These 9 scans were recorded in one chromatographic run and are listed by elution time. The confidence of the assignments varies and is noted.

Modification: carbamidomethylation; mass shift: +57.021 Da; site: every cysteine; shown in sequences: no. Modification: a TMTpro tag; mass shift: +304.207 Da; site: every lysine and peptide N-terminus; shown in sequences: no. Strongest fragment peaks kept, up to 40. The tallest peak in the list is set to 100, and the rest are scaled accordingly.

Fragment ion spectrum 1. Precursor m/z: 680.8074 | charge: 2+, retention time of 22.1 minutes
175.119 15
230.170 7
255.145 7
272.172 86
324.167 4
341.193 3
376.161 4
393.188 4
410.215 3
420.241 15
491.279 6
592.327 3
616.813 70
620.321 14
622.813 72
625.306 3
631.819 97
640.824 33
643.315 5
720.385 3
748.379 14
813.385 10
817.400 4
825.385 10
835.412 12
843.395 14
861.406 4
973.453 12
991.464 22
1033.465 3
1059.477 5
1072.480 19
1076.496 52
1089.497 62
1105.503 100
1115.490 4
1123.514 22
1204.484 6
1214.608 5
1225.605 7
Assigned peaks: 175.119 = y1 +R; 272.172 = y2 +P; 420.241 = b1 +D; 491.279 = b2 +A; 620.321 = b3 +E; 748.379 = b4 +Q; 835.412 = b5 +S; 255.145 = y2-NH3; 341.193 = y3-H3PO4; 643.315 = y6-H3PO4; 843.395 = y8-H3PO4; 817.400 = b5-H2O; 991.464 = b7-H3PO4; 592.327 = a3; 720.385 = a4; 631.819 = p-H3PO4++
Candidate peptides: {"DAEQSSS[Phospho]PR": 0.98}
Calculated mass: 1359.5992 Da | Protein: Nuclear factor 1 C-type (Nfic, P70255) | Protein positions: 188-196 | Organism: Mus musculus | Observed mass: 1359.600 Da

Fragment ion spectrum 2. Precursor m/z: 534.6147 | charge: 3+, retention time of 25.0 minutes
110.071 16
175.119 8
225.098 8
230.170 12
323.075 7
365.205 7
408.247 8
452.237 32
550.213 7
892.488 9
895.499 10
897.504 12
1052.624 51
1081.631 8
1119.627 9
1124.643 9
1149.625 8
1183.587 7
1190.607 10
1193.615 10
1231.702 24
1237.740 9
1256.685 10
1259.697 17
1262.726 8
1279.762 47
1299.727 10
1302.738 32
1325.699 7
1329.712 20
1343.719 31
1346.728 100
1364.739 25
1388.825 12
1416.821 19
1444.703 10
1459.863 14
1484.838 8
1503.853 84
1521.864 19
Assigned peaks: 323.075 = y2 +HS[Phospho]; 550.213 = y4 +AR; 1052.624 = b4; 1279.762 = b6 +AR; 1416.821 = b7 +H; 225.098 = y2-H3PO4; 452.237 = y4-H3PO4; 1262.726 = b6-NH3; 1388.825 = a7; 365.205 = internal ARH; 110.071 = imm. H
Candidate peptides: {"AKEDARHS[Phospho]": 0.90}
Calculated mass: 1600.8220 Da | Protein: Calpastatin (Cast, P51125) | Protein positions: 781-788 | Organism: Mus musculus | Observed mass: 1600.822 Da

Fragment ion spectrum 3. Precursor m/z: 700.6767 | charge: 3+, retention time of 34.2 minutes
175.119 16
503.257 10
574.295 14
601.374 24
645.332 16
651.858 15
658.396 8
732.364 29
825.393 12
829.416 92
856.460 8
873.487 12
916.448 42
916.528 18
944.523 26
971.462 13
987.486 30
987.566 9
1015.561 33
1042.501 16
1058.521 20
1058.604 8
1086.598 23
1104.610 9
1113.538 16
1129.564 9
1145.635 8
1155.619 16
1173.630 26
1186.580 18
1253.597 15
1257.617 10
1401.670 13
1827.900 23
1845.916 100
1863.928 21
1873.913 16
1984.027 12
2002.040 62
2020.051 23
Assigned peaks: 175.119 = y1 +R; 503.257 = y5; 574.295 = y6 +A; 645.332 = y7 +A; 732.364 = y8 +S; 829.416 = y9 +P; 916.448 = y10 +S; 987.486 = y11 +A; 1058.521 = y12 +A; 1129.564 = y13 +A; 1186.580 = y14 +G; 1257.617 = y15 +A; 1401.670 = y17 +GS; 971.462 = b7; 1042.501 = b8 +A; 1113.538 = b9 +A; 601.374 = b3-H3PO4; 658.396 = b4-H3PO4; 825.393 = b5-H2O; 873.487 = b7-H3PO4; 944.523 = b8-H3PO4; 1015.561 = b9-H3PO4; 1086.598 = b10-H3PO4; 1173.630 = b11-H3PO4; 1253.597 = b11-H2O
Candidate peptides: {"RAS[Phospho]GSAGAAASPSAAAAGER": 0.95, "RASGS[Phospho]AGAAASPSAAAAGER": 0.05}
Calculated mass: 2099.0081 Da | Protein: Stromal interaction molecule 2 (Stim2, P83093) | Protein positions: 26-45 | Organism: Mus musculus | Observed mass: 2099.008 Da

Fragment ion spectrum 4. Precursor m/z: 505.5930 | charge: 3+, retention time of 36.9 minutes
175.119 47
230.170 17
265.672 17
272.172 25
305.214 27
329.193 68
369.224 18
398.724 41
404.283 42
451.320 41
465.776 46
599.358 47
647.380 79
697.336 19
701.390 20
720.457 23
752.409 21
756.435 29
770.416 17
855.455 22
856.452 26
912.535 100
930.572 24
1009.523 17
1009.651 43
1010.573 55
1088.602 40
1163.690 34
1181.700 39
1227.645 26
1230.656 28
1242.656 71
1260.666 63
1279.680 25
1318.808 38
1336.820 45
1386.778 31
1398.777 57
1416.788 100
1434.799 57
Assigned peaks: 175.119 = y1 +R; 329.193 = y3 +PG; 647.380 = b3 +RAD; 770.416 = y8-H3PO4; 701.390 = b4-NH3; 1088.602 = b8-H3PO4; 1242.656 = b10-H3PO4; 305.214 = intact tag
Candidate peptides: {"RADALTSS[Phospho]PGR": 0.70, "RADALTS[Phospho]SPGR": 0.15, "RADALT[Phospho]SSPGR": 0.05}
Protein: DNA replication licensing factor MCM2 (Mcm2, P97310) | Protein positions: 34-44 | Organism: Mus musculus | Observed mass: 1513.757 Da

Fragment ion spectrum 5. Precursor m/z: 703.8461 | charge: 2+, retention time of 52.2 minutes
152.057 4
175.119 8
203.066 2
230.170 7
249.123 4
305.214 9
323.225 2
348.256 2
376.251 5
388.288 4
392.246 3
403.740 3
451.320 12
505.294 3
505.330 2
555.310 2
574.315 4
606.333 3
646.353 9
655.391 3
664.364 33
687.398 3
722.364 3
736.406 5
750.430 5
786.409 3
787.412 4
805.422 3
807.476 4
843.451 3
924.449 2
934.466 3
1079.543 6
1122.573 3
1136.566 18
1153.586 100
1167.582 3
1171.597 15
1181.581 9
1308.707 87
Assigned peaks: 175.119 = y1 +R; 376.251 = b1 +A; 505.294 = b2 +E; 574.315 = b3-H3PO4; 687.398 = b4-H3PO4; 348.256 = a1; 305.214 = intact tag
Candidate peptides: {"AES[Phospho]LSSVSSR": 0.80}
Observed mass: 1405.678 Da

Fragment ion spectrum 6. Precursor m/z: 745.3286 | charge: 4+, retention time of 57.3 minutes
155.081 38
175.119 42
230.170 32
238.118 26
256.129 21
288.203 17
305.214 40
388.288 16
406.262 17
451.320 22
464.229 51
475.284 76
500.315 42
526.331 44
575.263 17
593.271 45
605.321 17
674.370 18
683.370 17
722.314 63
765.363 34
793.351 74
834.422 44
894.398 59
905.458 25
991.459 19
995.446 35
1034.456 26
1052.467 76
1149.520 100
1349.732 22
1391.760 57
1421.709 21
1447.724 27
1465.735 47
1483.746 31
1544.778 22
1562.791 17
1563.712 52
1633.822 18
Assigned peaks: 175.119 = y1 +R; 464.229 = y4 +AMS; 593.271 = y5 +E; 722.314 = y6 +E; 793.351 = y7 +A; 894.398 = y8 +T; 995.446 = y9 +T; 1052.467 = y10 +G; 1149.520 = y11 +P; 575.263 = y11++; 406.262 = b1 +T; 1034.456 = y10-H2O; 475.284 = b2-H3PO4; 1563.712 = b11-H3PO4; 155.081 = internal PG; 238.118 = internal PGT-H2O; 256.129 = internal PGT; 305.214 = intact tag
Candidate peptides: {"TS[Phospho]PEPQRENAS[Phospho]PAPGTTAEEAMSR": 0.98}
Calculated mass: 2977.2851 Da | Protein: Large proline-rich protein BAG6 (Bag6, Q9Z1R2) | Protein positions: 985-1008 | Organism: Mus musculus | Observed mass: 2977.285 Da

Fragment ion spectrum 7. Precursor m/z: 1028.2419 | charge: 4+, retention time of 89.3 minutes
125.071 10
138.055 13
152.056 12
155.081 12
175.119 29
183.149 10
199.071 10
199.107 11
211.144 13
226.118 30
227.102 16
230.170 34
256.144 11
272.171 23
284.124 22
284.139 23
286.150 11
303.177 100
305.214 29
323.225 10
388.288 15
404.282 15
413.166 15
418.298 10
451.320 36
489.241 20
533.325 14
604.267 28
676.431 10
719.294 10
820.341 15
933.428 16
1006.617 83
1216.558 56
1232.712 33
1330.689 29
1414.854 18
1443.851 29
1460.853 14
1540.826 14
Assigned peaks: 175.119 = y1 +R; 303.177 = y2 +Q; 489.241 = y4 +AD; 604.267 = y5 +D; 719.294 = y6 +D; 820.341 = y7 +T; 933.428 = y8 +L; 1216.558 = y10 +PW; 1330.689 = b6; 1540.826 = b8 +PL; 286.150 = y2-NH3; 1006.617 = b4-H3PO4; 1232.712 = b6-H3PO4; 155.081 = internal GP; 183.149 = internal PL-CO; 199.107 = internal PE-CO; 211.144 = internal PL; 226.118 = internal PQ; 227.102 = internal PE; 256.144 = internal PW-CO; 284.124 = internal EGP; 284.139 = internal PW; 413.166 = internal EEGP; 305.214 = intact tag
Candidate peptides: {"GKET[Phospho]PEPLVEEGPQSPEGESQPWLTDDADQR": 0.85}
Calculated mass: 4108.9400 Da | Protein: Capping protein-inhibiting regulator of actin dynamics (Cracd, Q5PR69) | Protein positions: 479-509 | Organism: Mus musculus | Observed mass: 4108.938 Da

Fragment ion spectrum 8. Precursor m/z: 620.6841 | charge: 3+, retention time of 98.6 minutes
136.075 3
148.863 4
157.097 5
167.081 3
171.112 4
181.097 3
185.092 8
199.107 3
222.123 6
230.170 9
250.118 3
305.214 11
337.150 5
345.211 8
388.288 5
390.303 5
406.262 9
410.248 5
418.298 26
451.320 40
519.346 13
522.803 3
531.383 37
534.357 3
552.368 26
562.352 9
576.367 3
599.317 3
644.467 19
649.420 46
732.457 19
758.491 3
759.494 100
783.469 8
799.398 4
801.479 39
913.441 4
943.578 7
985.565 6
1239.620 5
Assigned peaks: 451.320 = y1 +K; 552.368 = y2 +T; 649.420 = y3 +P; 418.298 = b1 +L; 531.383 = b2 +L; 644.467 = b3 +L; 759.494 = b4 +D; 943.578 = b6 +PS; 534.357 = y2-H2O; 732.457 = y4-H3PO4; 410.248 = y5-H3PO4++; 390.303 = a1; 157.097 = internal PS-CO; 167.081 = internal PS-H2O; 171.112 = internal PT-CO; 181.097 = internal PT-H2O; 185.092 = internal PS; 199.107 = internal PT; 305.214 = intact tag
Candidate peptides: {"LLLDPSST[Phospho]PTK": 0.95}
Calculated mass: 1859.0302 Da | Protein: Ragulator complex protein LAMTOR1 (Lamtor1, Q9CQ22) | Protein positions: 21-31 | Organism: Mus musculus | Observed mass: 1859.030 Da

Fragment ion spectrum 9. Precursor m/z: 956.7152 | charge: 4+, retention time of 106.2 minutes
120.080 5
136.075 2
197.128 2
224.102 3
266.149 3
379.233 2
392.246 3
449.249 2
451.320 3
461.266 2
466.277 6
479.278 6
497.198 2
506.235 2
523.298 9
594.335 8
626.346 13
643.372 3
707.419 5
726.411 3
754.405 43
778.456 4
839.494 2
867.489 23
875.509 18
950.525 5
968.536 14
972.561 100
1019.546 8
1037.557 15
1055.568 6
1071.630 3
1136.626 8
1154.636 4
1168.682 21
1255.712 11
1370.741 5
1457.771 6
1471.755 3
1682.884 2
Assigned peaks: 466.277 = y4; 523.298 = y5 +G; 594.335 = y6 +A; 707.419 = y7 +L; 778.456 = y8 +A; 875.509 = y9 +P; 972.561 = y10 +P; 1071.630 = y11 +V; 1168.682 = y12 +P; 1255.712 = y13 +S; 1370.741 = y14 +D; 1457.771 = y15 +S; 1682.884 = y18 +PGA; 392.246 = b1 +S; 479.278 = b2 +S; 626.346 = b3 +F; 754.405 = b4 +Q; 867.489 = b5 +I; 968.536 = b6 +T; 1055.568 = b7 +S; 1154.636 = b8 +V; 1471.755 = b11 +TTD; 449.249 = y4-NH3; 461.266 = b2-H2O; 950.525 = b6-H2O; 1037.557 = b7-H2O; 1136.626 = b8-H2O; 726.411 = a4; 839.494 = a5; 197.128 = internal PV; 266.149 = internal PPA; 379.233 = internal PPAL; 120.080 = imm. F; 136.075 = imm. Y
Candidate peptides: {"SSFQITSVTTDYEGPGS[Phospho]PGASDSPVPPALAGPPPR": 0.85, "SSFQITSVTTDY[Phospho]EGPGSPGASDSPVPPALAGPPPR": 0.05}
Calculated mass: 3822.8314 Da | Protein: TSC22 domain family protein 4 (Tsc22d4, Q9EQN3) | Protein positions: 8-42 | Organism: Mus musculus | Observed mass: 3822.832 Da

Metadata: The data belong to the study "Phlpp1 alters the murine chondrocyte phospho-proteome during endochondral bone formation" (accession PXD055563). The material is from Mus musculus. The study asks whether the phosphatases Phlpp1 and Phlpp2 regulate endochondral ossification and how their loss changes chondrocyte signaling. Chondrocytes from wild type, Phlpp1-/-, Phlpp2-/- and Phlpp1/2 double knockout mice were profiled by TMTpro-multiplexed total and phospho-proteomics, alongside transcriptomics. Experimental condition: material: chondrocytes; extract: phosphopeptide enriched (Fe-NTA); fraction: 10. Protease for the digest: trypsin. Mass spectrometer used: Orbitrap Fusion Lumos.